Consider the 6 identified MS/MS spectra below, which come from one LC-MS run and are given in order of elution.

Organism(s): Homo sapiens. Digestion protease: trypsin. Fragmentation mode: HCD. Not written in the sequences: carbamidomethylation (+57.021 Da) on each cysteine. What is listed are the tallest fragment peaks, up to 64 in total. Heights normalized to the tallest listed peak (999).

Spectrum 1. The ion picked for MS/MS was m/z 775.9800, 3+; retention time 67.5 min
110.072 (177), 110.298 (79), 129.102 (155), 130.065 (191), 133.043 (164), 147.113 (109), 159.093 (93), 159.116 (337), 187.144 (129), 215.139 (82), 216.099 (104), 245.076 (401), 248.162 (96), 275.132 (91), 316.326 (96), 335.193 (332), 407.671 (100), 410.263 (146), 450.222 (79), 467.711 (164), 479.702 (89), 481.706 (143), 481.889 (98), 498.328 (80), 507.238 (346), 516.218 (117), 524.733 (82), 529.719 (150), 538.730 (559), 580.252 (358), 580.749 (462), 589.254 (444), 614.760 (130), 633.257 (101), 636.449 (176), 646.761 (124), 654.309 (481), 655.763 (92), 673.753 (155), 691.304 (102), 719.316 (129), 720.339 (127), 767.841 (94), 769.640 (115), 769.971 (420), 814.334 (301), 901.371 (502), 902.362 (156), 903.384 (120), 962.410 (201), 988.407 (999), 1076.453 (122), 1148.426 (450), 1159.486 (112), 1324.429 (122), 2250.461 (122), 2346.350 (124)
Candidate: DELHHSGWNTCSSCFGDSTK as its M+1 isotope
Conf.: probable, 90%
Peak annotations: 110.072 = immonium H, 129.102 = y1-H2O, 133.043 = immonium C(cam), 147.113 = y1, 159.093 = y3-H2O^2, 216.099 = int(NT), 245.076 = b2, 248.162 = y2, 335.193 = y3, 407.671 = y7^2, 450.222 = y4, 481.706 = b8^2, 507.238 = y5, 529.719 = b9-H2O^2, 538.730 = b9^2, 580.252 = b10-H2O^2, 580.749 = b10-NH3^2, 589.254 = b10^2, 654.309 = y6, 673.753 = y12-NH3^2, 719.316 = b6, 769.640 = precursor-H2O^3, 769.971 = precursor-NH3^3, 814.334 = y7, 901.371 = y8, 962.410 = b8, 988.407 = y9, 1076.453 = b9, 1148.426 = y10, 1159.486 = b10-H2O

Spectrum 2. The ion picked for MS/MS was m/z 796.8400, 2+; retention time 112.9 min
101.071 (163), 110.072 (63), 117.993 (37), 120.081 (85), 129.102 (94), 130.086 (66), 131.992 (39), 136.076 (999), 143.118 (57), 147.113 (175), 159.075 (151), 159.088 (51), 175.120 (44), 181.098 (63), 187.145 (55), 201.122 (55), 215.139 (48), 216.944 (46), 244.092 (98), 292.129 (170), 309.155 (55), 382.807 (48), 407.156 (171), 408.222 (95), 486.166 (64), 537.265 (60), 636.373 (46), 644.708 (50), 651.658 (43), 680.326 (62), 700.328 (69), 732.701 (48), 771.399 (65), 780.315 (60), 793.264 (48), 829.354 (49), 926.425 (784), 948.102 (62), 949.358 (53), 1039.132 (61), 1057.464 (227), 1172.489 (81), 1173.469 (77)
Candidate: AGYQDMPEYENFK as its M+1 isotope
Conf.: probable, 90%
Peak annotations: 101.071 = a2, 120.081 = immonium F, 129.102 = y1-H2O, 130.086 = y1-NH3, 136.076 = immonium Y, 147.113 = y1, 244.092 = int(QD), 292.129 = b3, 407.156 = int(YQD), 408.222 = y3, 537.265 = y4, 700.328 = y5, 780.315 = int(PEYENF), 926.425 = y7, 1057.464 = y8, 1172.489 = y9

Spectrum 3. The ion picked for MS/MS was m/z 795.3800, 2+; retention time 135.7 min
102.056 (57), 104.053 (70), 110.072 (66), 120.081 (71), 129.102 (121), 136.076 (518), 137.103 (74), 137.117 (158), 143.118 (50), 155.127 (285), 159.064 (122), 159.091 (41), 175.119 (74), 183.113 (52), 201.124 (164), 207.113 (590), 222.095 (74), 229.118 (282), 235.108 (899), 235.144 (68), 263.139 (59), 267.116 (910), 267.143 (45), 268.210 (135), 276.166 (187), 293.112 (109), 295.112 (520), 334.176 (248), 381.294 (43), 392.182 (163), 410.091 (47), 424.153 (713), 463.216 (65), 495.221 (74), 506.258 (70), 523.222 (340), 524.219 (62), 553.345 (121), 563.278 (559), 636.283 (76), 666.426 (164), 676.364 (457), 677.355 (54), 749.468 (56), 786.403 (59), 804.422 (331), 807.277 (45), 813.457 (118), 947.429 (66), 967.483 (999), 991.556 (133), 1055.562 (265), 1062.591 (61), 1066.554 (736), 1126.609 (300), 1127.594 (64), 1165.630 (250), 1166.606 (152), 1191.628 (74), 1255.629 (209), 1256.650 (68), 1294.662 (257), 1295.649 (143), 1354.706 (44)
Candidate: MYEVVYQIGTETR as its M+1 isotope
Conf.: probable, 90%
Peak annotations: 102.056 = immonium E, 104.053 = immonium M, 136.076 = immonium Y, 175.119 = y1, 201.124 = int(EV-CO), 229.118 = int(EV), 235.144 = int(VY-CO), 263.139 = int(VY), 267.116 = a2, 276.166 = y2, 293.112 = int(YE), 295.112 = b2, 392.182 = int(YEV), 424.153 = b3, 506.258 = y4, 523.222 = b4, 563.278 = y5, 676.364 = y6, 786.403 = y7-H2O, 804.422 = y7, 967.483 = y8, 1066.554 = y9, 1165.630 = y10, 1294.662 = y11

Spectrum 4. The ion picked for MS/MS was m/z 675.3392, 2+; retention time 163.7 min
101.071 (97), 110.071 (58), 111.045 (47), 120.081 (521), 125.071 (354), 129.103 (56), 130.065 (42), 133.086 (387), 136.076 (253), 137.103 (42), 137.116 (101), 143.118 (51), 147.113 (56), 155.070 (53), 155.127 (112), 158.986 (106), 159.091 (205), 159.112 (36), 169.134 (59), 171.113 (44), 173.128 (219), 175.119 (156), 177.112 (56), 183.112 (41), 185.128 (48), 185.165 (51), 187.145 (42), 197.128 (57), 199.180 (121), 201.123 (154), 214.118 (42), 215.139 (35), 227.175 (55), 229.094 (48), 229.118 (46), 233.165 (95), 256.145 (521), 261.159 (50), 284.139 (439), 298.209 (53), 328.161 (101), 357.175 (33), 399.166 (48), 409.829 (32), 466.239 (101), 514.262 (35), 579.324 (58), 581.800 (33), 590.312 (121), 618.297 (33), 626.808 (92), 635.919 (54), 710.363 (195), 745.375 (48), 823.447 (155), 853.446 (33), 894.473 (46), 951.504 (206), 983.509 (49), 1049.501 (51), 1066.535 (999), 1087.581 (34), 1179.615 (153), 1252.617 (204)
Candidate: PWN(+0.98)GALMLYQR
Conf.: secure, 99%
Peak annotations: 101.071 = immonium Q, 136.076 = immonium Y, 159.091 = immonium W, 175.119 = y1, 185.128 = int(AL), 256.145 = a2, 284.139 = b2, 357.175 = int(N(+0.98)GAL), 399.166 = b3, 466.239 = y3, 579.324 = y4, 618.297 = y10-NH3^2, 626.808 = y10^2, 710.363 = y5, 823.447 = y6, 951.504 = y8, 1049.501 = y9-NH3, 1066.535 = y9, 1252.617 = y10

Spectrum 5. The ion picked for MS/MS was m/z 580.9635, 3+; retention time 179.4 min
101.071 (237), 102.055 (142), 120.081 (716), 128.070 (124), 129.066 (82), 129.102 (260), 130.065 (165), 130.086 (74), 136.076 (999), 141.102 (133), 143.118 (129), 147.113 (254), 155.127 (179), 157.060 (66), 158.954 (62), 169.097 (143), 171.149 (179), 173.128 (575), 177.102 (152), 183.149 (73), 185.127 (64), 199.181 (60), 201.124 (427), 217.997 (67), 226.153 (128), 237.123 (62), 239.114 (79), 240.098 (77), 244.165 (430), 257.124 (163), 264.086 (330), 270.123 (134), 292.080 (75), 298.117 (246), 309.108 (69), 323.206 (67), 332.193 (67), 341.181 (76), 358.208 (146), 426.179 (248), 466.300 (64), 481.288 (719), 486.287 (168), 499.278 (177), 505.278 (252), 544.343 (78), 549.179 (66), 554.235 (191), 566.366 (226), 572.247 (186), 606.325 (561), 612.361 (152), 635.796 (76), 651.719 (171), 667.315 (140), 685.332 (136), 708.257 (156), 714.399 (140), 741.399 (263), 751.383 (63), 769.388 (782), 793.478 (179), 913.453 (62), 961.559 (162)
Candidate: EWQQISSLYTFNPK
Conf.: probable, 90%
Peak annotations: 101.071 = immonium Q, 102.055 = a1, 120.081 = immonium F, 129.102 = y1-H2O, 130.086 = y1-NH3, 136.076 = immonium Y, 147.113 = y1, 173.128 = int(IS-CO), 201.124 = int(IS), 226.153 = y2-H2O, 244.165 = y2, 257.124 = int(QQ), 298.117 = b2-H2O, 341.181 = y3-NH3, 358.208 = y3, 426.179 = b3-H2O, 505.278 = y4, 554.235 = b4-H2O, 572.247 = b4, 606.325 = y5, 667.315 = b5-H2O, 685.332 = b5, 751.383 = y6-H2O, 769.388 = y6

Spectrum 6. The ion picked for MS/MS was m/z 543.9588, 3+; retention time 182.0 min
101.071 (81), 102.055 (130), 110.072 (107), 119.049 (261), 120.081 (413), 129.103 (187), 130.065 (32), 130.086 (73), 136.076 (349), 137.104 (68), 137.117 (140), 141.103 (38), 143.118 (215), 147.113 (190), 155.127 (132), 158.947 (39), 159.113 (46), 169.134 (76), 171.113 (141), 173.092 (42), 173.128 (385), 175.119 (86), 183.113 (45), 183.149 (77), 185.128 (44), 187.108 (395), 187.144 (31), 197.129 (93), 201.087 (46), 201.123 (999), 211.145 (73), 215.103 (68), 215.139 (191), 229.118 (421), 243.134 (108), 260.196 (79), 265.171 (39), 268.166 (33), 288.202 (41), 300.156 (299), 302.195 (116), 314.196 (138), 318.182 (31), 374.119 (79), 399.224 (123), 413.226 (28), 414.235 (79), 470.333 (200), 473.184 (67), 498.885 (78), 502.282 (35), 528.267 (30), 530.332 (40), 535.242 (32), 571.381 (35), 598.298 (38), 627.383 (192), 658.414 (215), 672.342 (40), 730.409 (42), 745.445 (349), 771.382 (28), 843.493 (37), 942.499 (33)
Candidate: DIAVEEDLSSTPLLK
Conf.: secure, 99%
Peak annotations: 102.055 = immonium E, 129.103 = y1-H2O, 130.086 = y1-NH3, 147.113 = y1, 187.144 = y3^2, 201.123 = a2, 229.118 = b2, 260.196 = y2, 300.156 = b3, 374.119 = int(EED), 399.224 = b4, 470.333 = y4, 473.184 = int(VEED), 528.267 = b5, 571.381 = y5, 658.414 = y6, 745.445 = y7